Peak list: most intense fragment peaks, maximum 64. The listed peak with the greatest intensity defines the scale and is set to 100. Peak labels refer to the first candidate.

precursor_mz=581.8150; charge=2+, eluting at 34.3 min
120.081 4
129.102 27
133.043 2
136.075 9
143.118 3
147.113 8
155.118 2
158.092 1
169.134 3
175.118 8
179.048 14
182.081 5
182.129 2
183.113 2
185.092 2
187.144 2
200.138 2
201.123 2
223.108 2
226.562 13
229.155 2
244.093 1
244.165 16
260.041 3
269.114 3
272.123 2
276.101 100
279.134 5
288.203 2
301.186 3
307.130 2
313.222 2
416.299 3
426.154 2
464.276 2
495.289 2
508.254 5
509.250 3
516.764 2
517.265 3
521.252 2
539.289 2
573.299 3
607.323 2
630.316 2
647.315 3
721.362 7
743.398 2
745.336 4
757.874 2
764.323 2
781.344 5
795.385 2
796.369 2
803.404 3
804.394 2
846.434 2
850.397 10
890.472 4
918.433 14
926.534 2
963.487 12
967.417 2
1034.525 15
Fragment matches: y(1)-H2O 129.102, y(1) 147.113, b(2)-H2O 182.129, b(2)-NH3 183.113, b(2) 200.138, b(3) 313.222, y(9)-NH3^2+ 509.250, p-NH3^2+ 573.299, y(7) 850.397, y(8) 963.487, y(9) 1034.525
Sequences that fit:
1) KALDKAW[Dioxidation]NGK [speculative]
Neutral mass: 1161.615 Da

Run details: Sampled organism(s): Fervidobacterium pennivorans DSM 9078. Experimental condition: strain: DSM 9078; genome: CP003260. Enzyme used for proteolysis: trypsin. Data acquired on Orbitrap Exploris 480.